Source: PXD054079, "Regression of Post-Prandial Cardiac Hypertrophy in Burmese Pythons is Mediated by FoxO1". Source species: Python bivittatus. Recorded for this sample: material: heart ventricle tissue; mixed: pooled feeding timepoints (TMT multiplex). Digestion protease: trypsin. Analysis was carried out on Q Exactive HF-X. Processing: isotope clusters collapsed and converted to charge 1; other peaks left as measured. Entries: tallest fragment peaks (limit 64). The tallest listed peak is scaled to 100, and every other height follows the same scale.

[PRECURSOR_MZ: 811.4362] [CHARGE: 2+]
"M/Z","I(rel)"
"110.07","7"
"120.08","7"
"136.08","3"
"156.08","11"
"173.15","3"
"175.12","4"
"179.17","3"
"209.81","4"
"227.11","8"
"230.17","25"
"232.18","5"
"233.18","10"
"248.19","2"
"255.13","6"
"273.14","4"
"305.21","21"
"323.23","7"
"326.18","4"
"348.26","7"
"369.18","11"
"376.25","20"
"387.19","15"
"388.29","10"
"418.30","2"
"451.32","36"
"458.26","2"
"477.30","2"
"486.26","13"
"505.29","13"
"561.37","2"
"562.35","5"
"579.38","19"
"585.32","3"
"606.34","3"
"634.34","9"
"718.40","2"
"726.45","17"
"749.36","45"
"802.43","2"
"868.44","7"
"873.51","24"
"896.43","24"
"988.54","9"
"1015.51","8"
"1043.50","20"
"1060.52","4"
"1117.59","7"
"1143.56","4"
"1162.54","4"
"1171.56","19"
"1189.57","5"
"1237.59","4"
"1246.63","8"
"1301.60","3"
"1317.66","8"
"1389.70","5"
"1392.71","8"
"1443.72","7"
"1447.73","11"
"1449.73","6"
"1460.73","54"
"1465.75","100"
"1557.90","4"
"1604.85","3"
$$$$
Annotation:
m/z 120.08: imm. F
m/z 305.21: tag ion
m/z 348.26: a1
m/z 376.25: b1
m/z 451.32: y1
m/z 477.30: a2
m/z 505.29: b2
m/z 561.37: y2-18
m/z 562.35: y2-17
m/z 579.38: y2
m/z 606.34: a3
m/z 634.34: b3
m/z 726.45: y3
m/z 749.36: b4
m/z 802.43: prec-18^2
m/z 868.44: a5
m/z 873.51: y4
m/z 896.43: b5
m/z 988.54: y5
m/z 1015.51: a6
m/z 1043.50: b6
m/z 1117.59: y6
m/z 1143.56: a7
m/z 1171.56: b7
m/z 1246.63: y7
Assignment: [TMTpro]-AEEDFFQK[TMTpro] (confidence 99%)
Theoretical neutral mass: 1620.8645 Da; From protein: Laforin (EPM2A, A0A9F2NW91); Position in protein: 301-308; Protein's organism: Python bivittatus; Order taken from the database: none